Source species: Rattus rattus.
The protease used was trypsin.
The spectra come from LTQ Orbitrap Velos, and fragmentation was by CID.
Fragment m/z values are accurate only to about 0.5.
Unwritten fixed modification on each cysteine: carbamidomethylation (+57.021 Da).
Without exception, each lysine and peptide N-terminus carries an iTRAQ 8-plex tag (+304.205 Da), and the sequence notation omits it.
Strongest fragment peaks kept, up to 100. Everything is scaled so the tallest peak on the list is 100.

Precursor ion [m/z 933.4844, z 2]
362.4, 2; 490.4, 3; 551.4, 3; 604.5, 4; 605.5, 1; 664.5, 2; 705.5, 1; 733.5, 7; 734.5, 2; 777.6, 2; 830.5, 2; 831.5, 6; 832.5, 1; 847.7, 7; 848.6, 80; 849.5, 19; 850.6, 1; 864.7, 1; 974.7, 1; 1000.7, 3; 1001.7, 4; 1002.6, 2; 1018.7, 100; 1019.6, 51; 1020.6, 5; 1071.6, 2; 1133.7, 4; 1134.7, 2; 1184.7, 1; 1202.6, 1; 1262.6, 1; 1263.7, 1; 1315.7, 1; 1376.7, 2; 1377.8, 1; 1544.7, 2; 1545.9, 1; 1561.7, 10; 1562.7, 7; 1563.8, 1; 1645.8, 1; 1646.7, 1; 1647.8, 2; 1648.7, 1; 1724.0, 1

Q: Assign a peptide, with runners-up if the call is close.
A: GQNEDPGSLLTQFR
Probability: 99%

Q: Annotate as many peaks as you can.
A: y9 at 1018.7, b5 at 848.6, y9 13C at 1019.6, b5 13C at 849.5, b4 at 733.5, b5-NH3 at 831.5, y10 at 1133.7, b3 at 604.5, y9-NH3 at 1001.7, b2 at 490.4, y9-H2O at 1000.7, y4 at 551.4, b1 at 362.4, y12 at 1376.7, y5 at 664.5, b5-H2O at 830.5, b7 at 1002.6, y10 13C at 1134.7, y6 at 777.6, b8-H2O at 1071.6, b4 13C at 734.5, y12 13C at 1377.8, b3 13C at 605.5, b5-NH3 13C at 832.5

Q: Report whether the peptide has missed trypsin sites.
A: Missed sites: 0.

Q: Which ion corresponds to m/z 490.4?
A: m/z 490.4 is identified as b2, representing the first 2 residues (GQ), charge 1+.

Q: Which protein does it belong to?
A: Amino acid transporter heavy chain SLC3A2 (Slc3a2, Q794F9, Rattus norvegicus), residues 405 to 418.